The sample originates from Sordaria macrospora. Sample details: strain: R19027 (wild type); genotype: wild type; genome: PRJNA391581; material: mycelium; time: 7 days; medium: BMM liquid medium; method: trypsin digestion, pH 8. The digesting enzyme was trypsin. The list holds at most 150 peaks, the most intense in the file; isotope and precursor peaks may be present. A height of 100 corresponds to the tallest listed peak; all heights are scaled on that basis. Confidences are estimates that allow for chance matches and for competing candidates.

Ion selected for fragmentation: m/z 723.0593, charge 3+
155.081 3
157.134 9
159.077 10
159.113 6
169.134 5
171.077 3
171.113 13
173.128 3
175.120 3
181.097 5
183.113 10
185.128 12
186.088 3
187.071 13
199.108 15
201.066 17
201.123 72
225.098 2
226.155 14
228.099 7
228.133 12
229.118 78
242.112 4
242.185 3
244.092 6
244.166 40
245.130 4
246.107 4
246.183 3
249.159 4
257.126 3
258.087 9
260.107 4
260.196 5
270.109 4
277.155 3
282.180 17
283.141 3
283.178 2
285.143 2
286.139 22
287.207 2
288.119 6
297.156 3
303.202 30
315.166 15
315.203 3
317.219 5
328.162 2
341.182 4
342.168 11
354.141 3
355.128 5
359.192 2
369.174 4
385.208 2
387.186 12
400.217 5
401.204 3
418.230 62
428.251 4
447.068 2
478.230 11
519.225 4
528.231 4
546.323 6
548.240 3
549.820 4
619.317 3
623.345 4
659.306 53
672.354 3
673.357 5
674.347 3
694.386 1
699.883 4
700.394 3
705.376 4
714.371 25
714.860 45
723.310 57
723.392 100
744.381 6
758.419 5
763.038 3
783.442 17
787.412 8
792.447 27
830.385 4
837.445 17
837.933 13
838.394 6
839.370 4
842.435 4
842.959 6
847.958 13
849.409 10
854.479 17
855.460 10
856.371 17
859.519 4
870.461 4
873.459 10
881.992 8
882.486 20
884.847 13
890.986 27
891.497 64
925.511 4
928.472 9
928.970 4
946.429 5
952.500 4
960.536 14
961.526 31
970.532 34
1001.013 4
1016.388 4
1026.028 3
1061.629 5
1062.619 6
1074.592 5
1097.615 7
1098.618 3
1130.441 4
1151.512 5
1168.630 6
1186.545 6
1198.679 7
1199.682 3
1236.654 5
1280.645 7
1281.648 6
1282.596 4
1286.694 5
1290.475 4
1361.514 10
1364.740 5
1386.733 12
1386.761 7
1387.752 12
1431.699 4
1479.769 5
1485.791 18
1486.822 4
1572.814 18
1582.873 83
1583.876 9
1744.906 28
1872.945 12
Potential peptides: {"VEGTPTPVTSHTTSIIKN(+0.98)GVK": "very strong"}
Formula: C94H159N25O33
Monoisotopic mass: 2166.1532 Da
Explained intensity: 30%
Cleavages seen: 12 of 20
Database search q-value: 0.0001
From protein: Mannose-1-phosphate guanyltransferase (SMACR_06963, A0A8S8ZJ48)
Protein positions: 390-410
Protein's organism: Sordaria macrospora
Observed mass: 2166.156 Da
Order not shown by the fragments: V1-E2, P5-T6, P7-V8, T9-S10, S14-I16, V20-K21
Fragment ions: 201.12 -> a2+, 229.12 -> b2+, 246.18 -> y2+, 270.11 -> EGT-H2O internal, 286.14 -> b3+, 288.12 -> EGT internal, 303.20 -> y3+, 359.19 -> a4+, 369.17 -> b4-H2O+, 385.21 -> PVTS internal, 387.19 -> b4+, 400.22 -> y4-H2O+, 401.20 -> y4-NH3+, 418.23 -> y4+, 546.32 -> y5+, 859.52 -> y8+, 881.99 -> y17-H2O++, 882.49 -> y17-NH3++, 890.99 -> y17++, 952.50 -> b19-H2O++, 961.53 -> y19-NH3++, 1026.03 -> y20-NH3++, 1061.63 -> y10+, 1198.68 -> y11+, 1199.68 -> y11+ M+1, 1386.76 -> y13+, 1582.87 -> y15+, 1583.88 -> y15+ M+1